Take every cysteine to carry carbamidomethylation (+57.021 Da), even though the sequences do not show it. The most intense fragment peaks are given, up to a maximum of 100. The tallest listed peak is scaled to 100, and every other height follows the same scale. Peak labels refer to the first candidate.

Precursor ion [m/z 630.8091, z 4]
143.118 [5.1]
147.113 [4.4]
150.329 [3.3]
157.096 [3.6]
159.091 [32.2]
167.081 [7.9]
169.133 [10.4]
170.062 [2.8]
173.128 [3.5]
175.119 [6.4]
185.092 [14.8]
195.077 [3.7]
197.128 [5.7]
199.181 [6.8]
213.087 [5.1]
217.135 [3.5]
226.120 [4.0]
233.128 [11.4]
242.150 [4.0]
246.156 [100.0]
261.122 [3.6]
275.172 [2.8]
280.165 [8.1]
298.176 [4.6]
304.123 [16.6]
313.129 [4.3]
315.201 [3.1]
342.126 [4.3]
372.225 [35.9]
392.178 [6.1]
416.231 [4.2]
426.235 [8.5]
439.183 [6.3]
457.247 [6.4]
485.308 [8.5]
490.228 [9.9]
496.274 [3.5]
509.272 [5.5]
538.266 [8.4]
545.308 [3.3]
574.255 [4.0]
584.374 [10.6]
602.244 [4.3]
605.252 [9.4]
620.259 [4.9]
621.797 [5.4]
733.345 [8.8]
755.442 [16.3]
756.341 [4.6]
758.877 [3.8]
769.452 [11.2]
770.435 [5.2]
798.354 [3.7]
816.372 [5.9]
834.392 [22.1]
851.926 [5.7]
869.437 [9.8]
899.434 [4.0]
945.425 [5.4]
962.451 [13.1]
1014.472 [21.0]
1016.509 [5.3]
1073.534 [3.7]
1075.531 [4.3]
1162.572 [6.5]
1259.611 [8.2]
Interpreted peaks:
mz,ion
157.096,int(PS-CO)
159.091,W immonium
167.081,int(PS-H2O)
169.133,int(PV-CO)
175.119,y1+
185.092,int(PS)
197.128,int(PV)
213.087,b2-H2O+
233.128,int(PY-CO)
242.150,int(LQ)
246.156,y2+
261.122,int(PY)
280.165,int(LPS-H2O)
298.176,int(LPS)
342.126,b3-H2O+
426.235,int(PSLQ)
439.183,b4-H2O+
457.247,int(PYPV)
490.228,y4+
538.266,y9++
602.244,b5-H2O+
605.252,y5+
620.259,b5+
621.797,y11-NH3++
733.345,y6+
758.877,y14++
798.354,b7-H2O+
816.372,b7+
834.392,y7+
851.926,y15++
945.425,y8-NH3+
962.451,y8+
1075.531,y9+
1162.572,y10+
1259.611,b11+
First choice: ETEPYPVWSGLPSLQTKDEDAR at M+2, 0.99
Mods: none; Formula: C111H168N28O39; Calculated mass: 2517.2023 Da; Cleavages seen: 13 of 21; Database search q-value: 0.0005; Neutral mass: 2519.207 Da (M+2 peak)

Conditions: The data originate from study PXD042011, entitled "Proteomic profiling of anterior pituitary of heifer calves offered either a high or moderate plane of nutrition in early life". The biological material was derived from Bos taurus. Conditions of this sample: material: anterior pituitary; treatment: high plane of nutrition; time: 21 weeks of age. Protein cleavage by trypsin. The instrument in this experiment was Q Exactive HF; ions were fragmented by HCD.